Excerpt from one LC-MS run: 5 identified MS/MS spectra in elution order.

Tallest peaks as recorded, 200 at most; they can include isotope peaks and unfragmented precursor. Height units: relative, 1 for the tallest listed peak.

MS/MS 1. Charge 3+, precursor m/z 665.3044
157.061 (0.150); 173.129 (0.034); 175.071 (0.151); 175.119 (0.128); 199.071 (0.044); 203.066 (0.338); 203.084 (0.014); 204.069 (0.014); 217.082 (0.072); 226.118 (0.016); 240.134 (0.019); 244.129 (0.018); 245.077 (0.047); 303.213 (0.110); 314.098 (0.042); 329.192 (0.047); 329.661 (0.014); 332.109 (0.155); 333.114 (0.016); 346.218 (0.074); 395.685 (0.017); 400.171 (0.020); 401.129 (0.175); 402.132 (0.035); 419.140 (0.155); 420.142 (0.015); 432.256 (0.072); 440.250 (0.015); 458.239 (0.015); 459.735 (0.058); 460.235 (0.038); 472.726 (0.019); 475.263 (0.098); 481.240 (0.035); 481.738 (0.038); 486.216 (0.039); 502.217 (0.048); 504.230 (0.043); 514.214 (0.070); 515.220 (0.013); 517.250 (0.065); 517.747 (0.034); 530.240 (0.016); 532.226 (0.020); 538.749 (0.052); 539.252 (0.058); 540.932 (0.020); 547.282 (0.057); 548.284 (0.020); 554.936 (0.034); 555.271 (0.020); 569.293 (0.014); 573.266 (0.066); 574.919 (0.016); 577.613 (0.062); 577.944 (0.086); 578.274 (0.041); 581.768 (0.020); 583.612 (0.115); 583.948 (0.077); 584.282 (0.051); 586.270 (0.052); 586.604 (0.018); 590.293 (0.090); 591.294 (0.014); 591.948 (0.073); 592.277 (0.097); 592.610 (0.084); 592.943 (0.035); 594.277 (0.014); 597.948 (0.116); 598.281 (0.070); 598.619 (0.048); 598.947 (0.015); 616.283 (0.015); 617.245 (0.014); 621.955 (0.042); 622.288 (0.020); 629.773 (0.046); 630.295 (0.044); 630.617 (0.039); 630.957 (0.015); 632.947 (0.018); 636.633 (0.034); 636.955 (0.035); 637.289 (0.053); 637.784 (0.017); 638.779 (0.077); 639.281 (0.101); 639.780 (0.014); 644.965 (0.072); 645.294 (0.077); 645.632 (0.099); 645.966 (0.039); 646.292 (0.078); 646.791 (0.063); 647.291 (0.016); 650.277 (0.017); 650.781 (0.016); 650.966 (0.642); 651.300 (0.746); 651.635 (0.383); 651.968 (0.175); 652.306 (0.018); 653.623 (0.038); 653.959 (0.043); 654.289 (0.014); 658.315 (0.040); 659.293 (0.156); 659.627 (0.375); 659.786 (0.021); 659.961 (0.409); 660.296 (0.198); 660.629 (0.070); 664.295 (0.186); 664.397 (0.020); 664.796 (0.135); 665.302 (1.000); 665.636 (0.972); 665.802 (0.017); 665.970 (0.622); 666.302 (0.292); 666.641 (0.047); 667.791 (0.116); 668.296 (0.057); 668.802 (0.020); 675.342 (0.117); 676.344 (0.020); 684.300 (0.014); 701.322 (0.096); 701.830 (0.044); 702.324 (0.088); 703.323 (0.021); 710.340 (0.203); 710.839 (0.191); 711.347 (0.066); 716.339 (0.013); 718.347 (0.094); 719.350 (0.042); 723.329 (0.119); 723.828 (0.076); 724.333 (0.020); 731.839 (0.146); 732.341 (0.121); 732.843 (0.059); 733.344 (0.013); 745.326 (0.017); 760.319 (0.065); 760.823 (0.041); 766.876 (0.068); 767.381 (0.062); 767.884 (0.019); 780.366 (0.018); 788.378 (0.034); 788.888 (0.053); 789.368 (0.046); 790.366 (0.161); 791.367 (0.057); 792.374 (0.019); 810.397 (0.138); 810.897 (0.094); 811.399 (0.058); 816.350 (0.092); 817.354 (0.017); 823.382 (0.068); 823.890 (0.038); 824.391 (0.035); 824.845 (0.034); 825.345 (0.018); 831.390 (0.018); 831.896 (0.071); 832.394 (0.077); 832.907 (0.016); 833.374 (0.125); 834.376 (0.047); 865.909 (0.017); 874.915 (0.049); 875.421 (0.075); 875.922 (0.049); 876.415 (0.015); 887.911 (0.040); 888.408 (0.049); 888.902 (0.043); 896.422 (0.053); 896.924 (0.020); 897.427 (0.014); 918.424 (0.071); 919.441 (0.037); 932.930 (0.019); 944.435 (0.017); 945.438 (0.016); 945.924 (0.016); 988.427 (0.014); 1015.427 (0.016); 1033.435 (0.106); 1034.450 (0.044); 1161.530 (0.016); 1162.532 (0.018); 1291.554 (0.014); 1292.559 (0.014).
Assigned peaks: y1 +R 175.119, y2 +K(carb) 346.218, y3 +E 475.263, y4 +D 590.293, y5 +Q 718.347, y6 +D 833.374, y7++ +K 481.240, y8++ +D 538.749, y10++ +EE 667.791, y11++ +K 731.839, y12++ +I 788.378, y13++ +S 831.896, y13+++ 554.936, y14++ +E 896.422, y14+++ 597.948, b2 +SD 203.066, b3 +E 332.109, b4 +S 419.140, b5 +I 532.226, b7 +KE 789.368, b9 +ED 1033.435, b10 +K 1161.530, b11++ +D 638.779, b13++ +QD 760.319, b14++ +E 824.845, y2-NH3 329.192, y3-NH3 458.239, y4-NH3 573.266, y5-NH3 701.322, y6-NH3 816.350, y7-NH3 944.435, y7-NH3++ 472.726, y8-NH3++ 530.240, y9-H2O++ 594.277, y11-NH3++ 723.329, y13-NH3++ 823.382, y14-NH3++ 887.911, b3-H2O 314.098, b4-H2O 401.129, b5-H2O 514.214, b9-H2O 1015.427, b11-H2O++ 629.773, a2 175.071, a5 504.230, precursor-H2O+++ 659.293, precursor-NH3+++ 659.627, precursor+++ 665.302, int. ES-H2O 199.071, int. ES 217.082, int. DK 244.129, int. DE 245.077, int. KEED 502.217, b2 M+1 204.069, b3 M+1 333.114, b4-H2O M+1 402.132, b4 M+1 420.142, y7++ M+1 481.738, b5-H2O M+1 515.220, y8++ M+1 539.252, y13+++ M+1 555.271, y4 M+1 591.294, y14+++ M+1 598.281, y14+++ M+2 598.619, b11++ M+1 639.281, b11++ M+2 639.780, precursor-NH3+++ M+1 659.961, precursor-NH3+++ M+2 660.296, precursor-NH3+++ M+3 660.629, precursor+++ M+1 665.636, precursor+++ M+2 665.970, precursor+++ M+3 666.302, y10++ M+1 668.296, y10++ M+2 668.802, y5-NH3 M+1 702.324, y5-NH3 M+2 703.323, y5 M+1 719.350, y11-NH3++ M+1 723.828, y11-NH3++ M+2 724.333, y11++ M+1 732.341, y11++ M+2 732.843, y11++ M+3 733.344, b13++ M+1 760.823, y6-NH3 M+1 817.354, y13-NH3++ M+1 823.890, y13-NH3++ M+2 824.391, b14++ M+1 825.345, y13++ M+1 832.394, y6 M+1 834.376, y14-NH3++ M+1 888.408, y14++ M+1 896.924, y14++ M+2 897.427, y7-NH3 M+1 945.438, b10 M+1 1162.532
Top hit: SDESIKEEDKDQDEK(carb)R
Estimated probability: 95%

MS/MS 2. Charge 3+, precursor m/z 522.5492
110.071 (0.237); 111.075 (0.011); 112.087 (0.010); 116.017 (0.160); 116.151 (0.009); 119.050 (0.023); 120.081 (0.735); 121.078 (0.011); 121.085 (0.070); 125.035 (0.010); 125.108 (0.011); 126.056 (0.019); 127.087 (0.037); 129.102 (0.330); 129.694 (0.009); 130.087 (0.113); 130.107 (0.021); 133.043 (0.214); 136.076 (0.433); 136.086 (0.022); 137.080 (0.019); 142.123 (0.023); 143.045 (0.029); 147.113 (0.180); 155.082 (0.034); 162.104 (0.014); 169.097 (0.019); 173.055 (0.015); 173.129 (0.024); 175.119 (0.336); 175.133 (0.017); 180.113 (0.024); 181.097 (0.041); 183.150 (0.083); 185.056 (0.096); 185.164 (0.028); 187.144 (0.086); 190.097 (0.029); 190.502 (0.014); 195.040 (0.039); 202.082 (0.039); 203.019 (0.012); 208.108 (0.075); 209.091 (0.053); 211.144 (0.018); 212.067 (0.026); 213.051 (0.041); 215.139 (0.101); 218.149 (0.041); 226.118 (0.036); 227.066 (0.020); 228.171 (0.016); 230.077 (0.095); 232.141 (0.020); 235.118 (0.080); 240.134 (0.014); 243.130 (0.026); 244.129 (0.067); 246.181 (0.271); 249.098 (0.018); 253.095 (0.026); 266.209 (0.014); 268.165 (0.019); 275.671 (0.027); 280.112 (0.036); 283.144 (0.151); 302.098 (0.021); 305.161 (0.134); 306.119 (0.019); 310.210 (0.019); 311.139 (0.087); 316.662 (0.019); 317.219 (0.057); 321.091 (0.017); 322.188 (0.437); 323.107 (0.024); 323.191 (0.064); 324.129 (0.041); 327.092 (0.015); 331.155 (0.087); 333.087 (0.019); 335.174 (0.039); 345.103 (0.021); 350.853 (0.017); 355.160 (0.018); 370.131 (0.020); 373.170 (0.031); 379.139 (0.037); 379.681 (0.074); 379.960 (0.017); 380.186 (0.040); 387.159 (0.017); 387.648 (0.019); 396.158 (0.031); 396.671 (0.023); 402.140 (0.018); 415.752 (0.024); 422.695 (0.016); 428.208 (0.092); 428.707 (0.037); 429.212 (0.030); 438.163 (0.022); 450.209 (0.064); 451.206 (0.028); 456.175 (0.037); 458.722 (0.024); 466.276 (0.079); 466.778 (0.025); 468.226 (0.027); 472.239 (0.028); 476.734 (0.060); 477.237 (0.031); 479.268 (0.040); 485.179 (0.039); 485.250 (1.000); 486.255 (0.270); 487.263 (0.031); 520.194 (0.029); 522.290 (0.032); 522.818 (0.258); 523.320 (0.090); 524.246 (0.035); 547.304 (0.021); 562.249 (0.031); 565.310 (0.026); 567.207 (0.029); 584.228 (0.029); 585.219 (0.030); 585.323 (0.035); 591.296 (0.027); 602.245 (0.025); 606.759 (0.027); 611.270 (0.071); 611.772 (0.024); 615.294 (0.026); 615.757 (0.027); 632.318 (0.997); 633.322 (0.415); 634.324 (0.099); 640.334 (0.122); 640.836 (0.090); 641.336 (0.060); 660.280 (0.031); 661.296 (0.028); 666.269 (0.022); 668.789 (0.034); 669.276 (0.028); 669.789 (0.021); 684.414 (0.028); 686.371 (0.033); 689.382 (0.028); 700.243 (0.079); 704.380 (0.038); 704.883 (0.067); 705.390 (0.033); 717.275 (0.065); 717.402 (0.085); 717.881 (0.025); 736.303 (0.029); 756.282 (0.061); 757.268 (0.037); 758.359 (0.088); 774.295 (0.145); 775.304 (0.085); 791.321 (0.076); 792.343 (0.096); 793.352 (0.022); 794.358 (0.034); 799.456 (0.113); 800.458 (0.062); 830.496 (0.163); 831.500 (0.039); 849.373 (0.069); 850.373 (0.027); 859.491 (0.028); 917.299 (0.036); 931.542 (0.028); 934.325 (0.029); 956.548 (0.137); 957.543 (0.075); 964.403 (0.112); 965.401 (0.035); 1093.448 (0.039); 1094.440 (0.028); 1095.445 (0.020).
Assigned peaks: y1 +R 175.119, y2 +F 322.188, y3 +Y 485.250, y3++ 243.130, y4 +F 632.318, y4++ 316.662, y5 +C(cam) 792.343, y6 +G 849.373, y7 +D 964.403, y8 +E 1093.448, y9++ +K 611.270, y10++ +D 668.789, b2 +DN 230.077, b3 +D 345.103, b5 +KE 602.245, b6 +D 717.275, b7 +G 774.295, b7++ 387.648, b8 +C(cam) 934.325, y2-NH3 305.161, y3-NH3 468.226, y4-NH3 615.294, y10-NH3++ 660.280, b2-H2O 212.067, b2-NH3 213.051, b3-H2O 327.092, b4-NH3 456.175, b5-H2O 584.228, b5-NH3 585.219, b6-NH3 700.243, b7-H2O 756.282, b7-NH3 757.268, b7-NH3++ 379.139, b8-NH3 917.299, a2 202.082, int. DG 173.055, int. DK 244.129, int. FY-CO 283.144, int. EDG 302.098, int. FY 311.139, int. DGC(cam) 333.087, int. DKE-H2O 355.160, int. DKE 373.170, R-NH3 immonium 112.087, F immonium 120.081, C(cam) immonium 133.043, Y immonium 136.076, F immonium M+1 121.085, Y immonium M+1 137.080, y2 M+1 323.191, y3 M+1 486.255, y3 M+2 487.263, y9++ M+1 611.772, y4 M+1 633.322, y4 M+2 634.324, b7 M+1 775.304, y5 M+1 793.352, y6 M+1 850.373, y7 M+1 965.401
Top hit: DNDKEDGC(cam)FYFR
Estimated probability: 99%

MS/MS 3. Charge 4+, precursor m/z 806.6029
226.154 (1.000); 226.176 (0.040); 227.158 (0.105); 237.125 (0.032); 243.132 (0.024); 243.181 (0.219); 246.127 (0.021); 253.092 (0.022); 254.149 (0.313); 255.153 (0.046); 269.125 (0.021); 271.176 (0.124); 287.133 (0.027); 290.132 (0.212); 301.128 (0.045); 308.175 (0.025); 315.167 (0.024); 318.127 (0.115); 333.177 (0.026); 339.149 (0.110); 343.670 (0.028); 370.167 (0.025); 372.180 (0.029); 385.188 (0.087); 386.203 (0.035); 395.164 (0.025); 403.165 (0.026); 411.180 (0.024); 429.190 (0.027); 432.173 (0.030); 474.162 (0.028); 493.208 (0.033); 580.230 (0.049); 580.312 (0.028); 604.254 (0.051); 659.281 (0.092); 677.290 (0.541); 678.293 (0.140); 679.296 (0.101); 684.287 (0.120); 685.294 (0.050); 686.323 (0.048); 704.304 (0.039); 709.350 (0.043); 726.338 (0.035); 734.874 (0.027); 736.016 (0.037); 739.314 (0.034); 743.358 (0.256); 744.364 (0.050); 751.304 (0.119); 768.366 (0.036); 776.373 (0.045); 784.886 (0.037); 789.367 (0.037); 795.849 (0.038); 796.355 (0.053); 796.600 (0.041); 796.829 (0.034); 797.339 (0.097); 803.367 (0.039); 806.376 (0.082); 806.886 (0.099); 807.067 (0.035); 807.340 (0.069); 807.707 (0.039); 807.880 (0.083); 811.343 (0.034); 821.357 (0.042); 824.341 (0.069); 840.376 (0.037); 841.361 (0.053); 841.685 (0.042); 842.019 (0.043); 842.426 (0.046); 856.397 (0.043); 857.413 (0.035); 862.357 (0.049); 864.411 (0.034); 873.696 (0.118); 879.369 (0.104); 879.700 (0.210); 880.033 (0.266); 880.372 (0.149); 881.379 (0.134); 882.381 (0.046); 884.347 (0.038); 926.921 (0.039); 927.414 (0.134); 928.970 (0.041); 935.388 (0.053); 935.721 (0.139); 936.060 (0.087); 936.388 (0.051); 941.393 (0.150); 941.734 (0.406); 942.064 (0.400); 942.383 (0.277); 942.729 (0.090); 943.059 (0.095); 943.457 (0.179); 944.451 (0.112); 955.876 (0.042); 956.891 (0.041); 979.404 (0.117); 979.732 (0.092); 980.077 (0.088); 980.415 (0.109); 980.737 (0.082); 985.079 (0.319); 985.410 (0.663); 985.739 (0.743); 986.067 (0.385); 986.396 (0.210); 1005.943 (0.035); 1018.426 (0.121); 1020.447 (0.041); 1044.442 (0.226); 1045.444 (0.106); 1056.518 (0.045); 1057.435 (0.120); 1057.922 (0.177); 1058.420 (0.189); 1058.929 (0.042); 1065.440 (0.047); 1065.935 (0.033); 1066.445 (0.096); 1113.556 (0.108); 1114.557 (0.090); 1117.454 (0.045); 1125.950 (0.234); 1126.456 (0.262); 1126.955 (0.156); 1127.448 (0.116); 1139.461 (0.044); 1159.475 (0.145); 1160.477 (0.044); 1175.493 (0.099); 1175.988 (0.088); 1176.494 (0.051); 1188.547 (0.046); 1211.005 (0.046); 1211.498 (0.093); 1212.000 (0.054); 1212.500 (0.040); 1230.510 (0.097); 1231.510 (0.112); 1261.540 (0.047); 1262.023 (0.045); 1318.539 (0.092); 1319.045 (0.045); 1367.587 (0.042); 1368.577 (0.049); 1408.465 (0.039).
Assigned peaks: y3 +EGK 333.177, y4 +C(cam) 493.208, y5 +S 580.230, y6 +P 677.290, y6++ 339.149, y9 +YGF 1044.442, y10 +D 1159.475, y11 +A 1230.510, y12++ +H 684.287, y18++ 1057.435, y19++ +H 1125.950, y20++ +V 1175.493, y21++ +A 1211.005, y22++ +T 1261.540, y22+++ 841.361, y23++ +N 1318.539, y23+++ 879.369, y24+++ +W 941.393, y25+++ +M 985.079, b2 +(carb)-KV 271.176, y3-H2O 315.167, y6-H2O 659.281, b2-NH3 254.149, b3-NH3 385.188, a2 243.181, int. NTA-H2O 269.125, int. NTA 287.133, int. NTAV 386.203, int. MWN 432.173, int. PSC(cam)E 474.162, b2-NH3 M+1 255.153, y6 M+1 678.293, y6 M+2 679.296, y23+++ M+1 879.700, y23+++ M+2 880.033, y23+++ M+3 880.372, y24+++ M+1 941.734, y24+++ M+2 942.064, y25+++ M+1 985.410, y25+++ M+2 985.739, y25+++ M+3 986.067, y9 M+1 1045.444, y19++ M+1 1126.456, y19++ M+2 1126.955, y19++ M+3 1127.448, y10 M+1 1160.477, y20++ M+1 1175.988, y20++ M+2 1176.494, y21++ M+1 1211.498, y21++ M+2 1212.000, y21++ M+3 1212.500, y11 M+1 1231.510, y23++ M+1 1319.045
Top hit: (carb)-KVMWNTAVHSEFMHDHADYGFPSC(cam)EGK
Estimated probability: 98%

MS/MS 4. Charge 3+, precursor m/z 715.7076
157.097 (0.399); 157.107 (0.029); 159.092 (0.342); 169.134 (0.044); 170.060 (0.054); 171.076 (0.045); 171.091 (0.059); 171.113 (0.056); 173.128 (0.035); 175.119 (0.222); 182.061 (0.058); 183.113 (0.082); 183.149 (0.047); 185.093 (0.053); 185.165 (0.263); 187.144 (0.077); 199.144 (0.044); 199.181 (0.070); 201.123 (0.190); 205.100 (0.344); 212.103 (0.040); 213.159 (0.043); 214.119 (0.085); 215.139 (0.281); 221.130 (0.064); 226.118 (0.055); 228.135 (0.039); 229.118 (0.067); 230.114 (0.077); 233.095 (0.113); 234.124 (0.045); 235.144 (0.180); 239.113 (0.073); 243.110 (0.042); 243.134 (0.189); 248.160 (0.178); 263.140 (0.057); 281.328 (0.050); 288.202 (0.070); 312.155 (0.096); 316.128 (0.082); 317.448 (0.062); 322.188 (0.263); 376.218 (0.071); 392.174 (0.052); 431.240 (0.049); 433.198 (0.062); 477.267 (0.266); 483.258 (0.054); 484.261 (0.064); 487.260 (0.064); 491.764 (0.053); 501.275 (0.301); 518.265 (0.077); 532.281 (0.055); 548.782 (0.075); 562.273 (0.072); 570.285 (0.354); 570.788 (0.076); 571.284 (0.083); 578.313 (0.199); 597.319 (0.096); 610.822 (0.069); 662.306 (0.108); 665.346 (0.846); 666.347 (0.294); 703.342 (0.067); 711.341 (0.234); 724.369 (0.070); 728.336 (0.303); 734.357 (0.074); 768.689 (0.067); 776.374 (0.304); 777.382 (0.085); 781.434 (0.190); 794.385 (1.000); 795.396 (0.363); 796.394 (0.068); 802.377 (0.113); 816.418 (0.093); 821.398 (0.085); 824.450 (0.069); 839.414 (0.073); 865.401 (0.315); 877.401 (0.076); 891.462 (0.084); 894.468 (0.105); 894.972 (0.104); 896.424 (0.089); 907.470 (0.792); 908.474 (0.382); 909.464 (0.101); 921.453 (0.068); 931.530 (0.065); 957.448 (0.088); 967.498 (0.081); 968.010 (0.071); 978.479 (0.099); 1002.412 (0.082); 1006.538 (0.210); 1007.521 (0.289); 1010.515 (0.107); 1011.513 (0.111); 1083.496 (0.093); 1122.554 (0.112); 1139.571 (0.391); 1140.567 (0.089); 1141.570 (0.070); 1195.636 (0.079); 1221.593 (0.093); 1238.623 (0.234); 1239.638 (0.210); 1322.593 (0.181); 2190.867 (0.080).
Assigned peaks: y2 +TK 248.160, y3 +Q 376.218, y4 +T 477.267, y5 +T 578.313, y6 +S 665.346, y7 +E 794.385, y8 +L 907.470, y9 +V 1006.538, b1 +(carb)-L 157.097, b7 824.450, b8 +W 1010.515, b9 +E 1139.571, b9++ 570.285, b10 +V 1238.623, y7-H2O 776.374, b10-NH3 1221.593, b10-H2O++ 610.822, int. GL 171.113, int. VL-CO 185.165, int. EV-CO 201.123, int. TQ-H2O 212.103, int. VL 213.159, int. LE-CO 215.139, int. EV 229.118, int. TQ 230.114, int. LE 243.134, int. WE 316.128, W immonium 159.092, b9++ M+1 570.788, y6 M+1 666.347, y7-H2O M+1 777.382, y7 M+1 795.396, y7 M+2 796.394, y8 M+1 908.474, b8 M+1 1011.513, b9 M+1 1140.567, b9 M+2 1141.570
Top hit: (carb)-LTGLHKMWEVLESTTQTK
Estimated probability: 99%

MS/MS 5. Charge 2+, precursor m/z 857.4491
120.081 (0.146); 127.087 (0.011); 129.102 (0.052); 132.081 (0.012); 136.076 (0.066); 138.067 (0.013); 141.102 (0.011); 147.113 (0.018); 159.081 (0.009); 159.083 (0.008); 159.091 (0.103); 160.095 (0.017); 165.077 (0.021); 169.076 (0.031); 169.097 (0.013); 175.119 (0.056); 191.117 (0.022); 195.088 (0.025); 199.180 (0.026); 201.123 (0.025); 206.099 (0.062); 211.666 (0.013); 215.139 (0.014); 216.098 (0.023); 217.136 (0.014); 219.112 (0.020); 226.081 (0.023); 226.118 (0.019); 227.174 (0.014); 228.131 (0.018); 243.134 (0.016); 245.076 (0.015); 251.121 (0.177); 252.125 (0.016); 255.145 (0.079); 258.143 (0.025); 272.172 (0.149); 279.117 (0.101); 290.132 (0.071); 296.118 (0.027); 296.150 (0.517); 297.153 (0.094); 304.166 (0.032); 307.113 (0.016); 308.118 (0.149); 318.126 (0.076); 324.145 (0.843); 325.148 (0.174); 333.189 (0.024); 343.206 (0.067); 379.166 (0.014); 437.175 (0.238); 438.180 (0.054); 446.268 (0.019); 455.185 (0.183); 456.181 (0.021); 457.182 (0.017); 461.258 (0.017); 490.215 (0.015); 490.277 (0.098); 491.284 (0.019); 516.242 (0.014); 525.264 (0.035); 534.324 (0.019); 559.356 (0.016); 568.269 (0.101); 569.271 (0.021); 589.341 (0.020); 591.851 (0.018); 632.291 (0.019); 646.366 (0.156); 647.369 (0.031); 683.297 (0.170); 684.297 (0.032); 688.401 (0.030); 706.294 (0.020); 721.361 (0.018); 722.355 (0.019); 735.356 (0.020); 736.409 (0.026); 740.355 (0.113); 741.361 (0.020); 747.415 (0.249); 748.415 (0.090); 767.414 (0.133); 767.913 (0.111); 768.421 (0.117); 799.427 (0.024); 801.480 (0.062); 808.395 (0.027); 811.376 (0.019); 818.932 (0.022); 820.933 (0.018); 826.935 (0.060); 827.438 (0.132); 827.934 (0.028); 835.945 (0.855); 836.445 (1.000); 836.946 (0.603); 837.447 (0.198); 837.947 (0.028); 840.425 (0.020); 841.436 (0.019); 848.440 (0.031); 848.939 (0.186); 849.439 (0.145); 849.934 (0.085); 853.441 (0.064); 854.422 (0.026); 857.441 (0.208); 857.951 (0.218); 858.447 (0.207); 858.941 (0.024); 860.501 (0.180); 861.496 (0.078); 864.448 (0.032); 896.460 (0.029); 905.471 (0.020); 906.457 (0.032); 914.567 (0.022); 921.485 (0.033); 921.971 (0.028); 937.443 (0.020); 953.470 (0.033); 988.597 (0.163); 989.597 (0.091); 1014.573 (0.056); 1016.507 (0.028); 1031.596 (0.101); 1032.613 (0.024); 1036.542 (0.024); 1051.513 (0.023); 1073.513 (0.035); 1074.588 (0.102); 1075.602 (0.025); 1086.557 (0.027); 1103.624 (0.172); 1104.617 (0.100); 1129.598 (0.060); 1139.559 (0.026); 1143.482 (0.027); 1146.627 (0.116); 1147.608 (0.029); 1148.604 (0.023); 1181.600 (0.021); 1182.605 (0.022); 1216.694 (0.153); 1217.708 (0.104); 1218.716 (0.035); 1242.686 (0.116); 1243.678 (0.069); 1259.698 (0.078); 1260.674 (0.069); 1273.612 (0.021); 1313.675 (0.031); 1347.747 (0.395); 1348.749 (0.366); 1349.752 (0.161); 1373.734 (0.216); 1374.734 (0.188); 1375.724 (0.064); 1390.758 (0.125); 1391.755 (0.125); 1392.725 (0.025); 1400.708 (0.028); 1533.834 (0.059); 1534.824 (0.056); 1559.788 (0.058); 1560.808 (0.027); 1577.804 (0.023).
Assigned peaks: y1 +R 175.119, y2 +P 272.172, y3 +A 343.206, y4 +F 490.277, y5 +V 589.341, y6 +G 646.366, y7 +T 747.415, y8 +L 860.501, y9 +K(carb) 1031.596, y10 +D 1146.627, y11 +L 1259.698, y12 +M 1390.758, b2 +HW 324.145, b3 +M 455.185, b4 +L 568.269, b5 +D 683.297, y2-NH3 255.145, y9-NH3 1014.573, y10-NH3 1129.598, y11-NH3 1242.686, y12-NH3 1373.734, y13-NH3 1559.788, b3-H2O 437.175, b8-NH3 1051.513, a2 296.150, precursor-H2O++ 848.440, precursor-NH3++ 848.939, precursor++ 857.441, int. AP-CO 141.102, int. AP 169.097, int. FA-CO 191.117, int. LT 215.139, int. FA 219.112, int. TGV 258.143, int. WM-CO 290.132, int. GVF 304.166, int. WM 318.126, F immonium 120.081, W immonium 159.091, W immonium M+1 160.095, a2 M+1 297.153, b2 M+1 325.148, b3-H2O M+1 438.180, y4 M+1 491.284, b4 M+1 569.271, y6 M+1 647.369, b5 M+1 684.297, y7 M+1 748.415, precursor-NH3++ M+1 849.439, precursor-NH3++ M+2 849.934, y8 M+1 861.496, y12-NH3 M+1 1374.734, y12 M+1 1391.755
Top hit: HWMLDK(carb)LTGVFAPR
Estimated probability: 99%

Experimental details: Organism(s): Homo sapiens. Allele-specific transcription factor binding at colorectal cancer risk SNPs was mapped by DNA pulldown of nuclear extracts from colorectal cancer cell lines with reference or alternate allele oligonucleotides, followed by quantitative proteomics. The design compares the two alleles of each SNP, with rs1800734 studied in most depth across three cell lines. Digestion of the proteins employed trypsin. Fragment ions were generated by HCD.